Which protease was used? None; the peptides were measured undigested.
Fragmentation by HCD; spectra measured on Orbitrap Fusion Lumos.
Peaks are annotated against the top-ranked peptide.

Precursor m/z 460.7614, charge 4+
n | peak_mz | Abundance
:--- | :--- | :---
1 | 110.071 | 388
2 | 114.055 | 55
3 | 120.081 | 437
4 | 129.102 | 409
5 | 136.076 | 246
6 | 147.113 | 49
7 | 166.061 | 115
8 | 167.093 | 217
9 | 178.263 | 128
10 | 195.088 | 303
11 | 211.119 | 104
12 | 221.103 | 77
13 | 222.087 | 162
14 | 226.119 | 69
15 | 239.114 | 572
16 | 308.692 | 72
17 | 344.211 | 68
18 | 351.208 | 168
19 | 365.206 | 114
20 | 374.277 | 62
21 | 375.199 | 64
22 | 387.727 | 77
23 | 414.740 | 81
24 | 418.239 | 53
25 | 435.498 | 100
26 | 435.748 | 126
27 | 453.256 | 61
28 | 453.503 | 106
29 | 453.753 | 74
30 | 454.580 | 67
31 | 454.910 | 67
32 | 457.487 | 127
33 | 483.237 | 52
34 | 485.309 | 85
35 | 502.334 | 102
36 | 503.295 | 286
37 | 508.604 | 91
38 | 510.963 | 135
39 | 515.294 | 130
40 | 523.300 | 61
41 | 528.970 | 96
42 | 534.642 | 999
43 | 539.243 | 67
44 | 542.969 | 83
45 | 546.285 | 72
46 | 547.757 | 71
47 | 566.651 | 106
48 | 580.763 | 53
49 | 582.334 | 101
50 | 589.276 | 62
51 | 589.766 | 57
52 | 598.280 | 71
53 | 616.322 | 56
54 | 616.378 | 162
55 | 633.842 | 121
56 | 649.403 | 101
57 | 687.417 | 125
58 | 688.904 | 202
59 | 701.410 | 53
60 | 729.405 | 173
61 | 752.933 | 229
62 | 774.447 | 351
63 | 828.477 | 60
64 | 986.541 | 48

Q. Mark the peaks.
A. 375.199 [y3]; 503.295 [y4]; 616.378 [y5]; 308.692 [y5²⁺]; 687.417 [y6]; 344.211 [y6²⁺]; 774.447 [y7]; 387.727 [y7²⁺]; 688.904 [y12²⁺]; 752.933 [y13²⁺]; 534.642 [y14³⁺]; 435.498 [y15⁴⁺]; 239.114 [b2]; 221.103 [b2-H2O]; 211.119 [a2]; 226.119 [internal-PQ]; 616.322 [internal-PQFRS]; 729.405 [internal-PQFRSI]; 110.071 [imm. H]; 120.081 [imm. F]; 435.748 [y15⁴⁺ iso1]

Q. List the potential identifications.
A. THPQFRSIVSALKREA
Confidence: 99%